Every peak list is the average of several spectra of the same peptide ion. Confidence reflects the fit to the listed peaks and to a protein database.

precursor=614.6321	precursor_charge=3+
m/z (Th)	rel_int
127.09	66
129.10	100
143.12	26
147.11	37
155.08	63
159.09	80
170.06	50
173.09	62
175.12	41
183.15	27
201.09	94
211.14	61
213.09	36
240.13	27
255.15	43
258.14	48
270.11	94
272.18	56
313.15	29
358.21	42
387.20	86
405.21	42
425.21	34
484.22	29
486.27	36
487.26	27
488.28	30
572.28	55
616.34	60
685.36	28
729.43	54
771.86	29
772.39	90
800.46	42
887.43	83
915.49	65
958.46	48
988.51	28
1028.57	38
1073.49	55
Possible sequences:
* WLTNNGPFHQELEEK [60%]
Ion assignments:
- y1 +K, 147.11
- y3 +EE, 405.21
- y13^2, 771.86
- y1-18, 129.10
- y2-18, 258.14
- y3-18, 387.20
- a2, 272.18
- W immonium, 159.09

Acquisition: The sample under study is from Escherichia coli. Tandem mass spectra were obtained by HCD.